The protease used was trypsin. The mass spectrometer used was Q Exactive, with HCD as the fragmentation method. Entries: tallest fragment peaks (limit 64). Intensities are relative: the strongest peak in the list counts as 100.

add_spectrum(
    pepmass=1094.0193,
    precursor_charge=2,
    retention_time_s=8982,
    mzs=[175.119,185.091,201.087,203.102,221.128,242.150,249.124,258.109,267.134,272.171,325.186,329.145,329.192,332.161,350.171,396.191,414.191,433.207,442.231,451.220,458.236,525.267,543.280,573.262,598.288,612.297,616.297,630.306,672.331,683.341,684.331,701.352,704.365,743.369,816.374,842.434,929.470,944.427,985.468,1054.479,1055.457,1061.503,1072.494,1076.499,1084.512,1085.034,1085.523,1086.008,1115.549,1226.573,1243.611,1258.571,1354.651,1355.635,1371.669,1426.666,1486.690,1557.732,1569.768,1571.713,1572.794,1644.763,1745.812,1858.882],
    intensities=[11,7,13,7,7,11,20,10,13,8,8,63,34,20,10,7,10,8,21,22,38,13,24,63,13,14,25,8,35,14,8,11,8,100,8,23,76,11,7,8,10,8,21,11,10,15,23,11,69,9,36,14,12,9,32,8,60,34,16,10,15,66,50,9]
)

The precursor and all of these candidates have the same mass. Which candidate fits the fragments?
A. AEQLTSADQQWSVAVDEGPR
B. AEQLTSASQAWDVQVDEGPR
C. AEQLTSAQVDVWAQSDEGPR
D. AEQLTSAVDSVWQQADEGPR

Answer: A

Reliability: 99%
Annotation:
175.119: y(1)
201.087: b(2)
242.150: int. QL
258.109: int. EQ
272.171: y(2)
329.145: b(3)
329.192: y(3)
442.231: b(4)
458.236: y(4)
525.267: b(5)-H2O
543.280: b(5)
573.262: y(5)
612.297: b(6)-H2O
630.306: b(6)
672.331: y(6)
683.341: b(7)-H2O
701.352: b(7)
743.369: y(7)
816.374: b(8)
842.434: y(8)
929.470: y(9)
944.427: b(9)
985.468: y(18)-NH3(2+)
1054.479: b(10)-H2O
1055.457: b(10)-NH3
1072.494: b(10)
1115.549: y(10)
1226.573: y(11)-NH3
1243.611: y(11)
1258.571: b(11)
1354.651: y(12)-NH3
1371.669: y(12)
1426.666: b(13)-H2O
1486.690: y(13)
1557.732: y(14)
1644.763: y(15)
1745.812: y(16)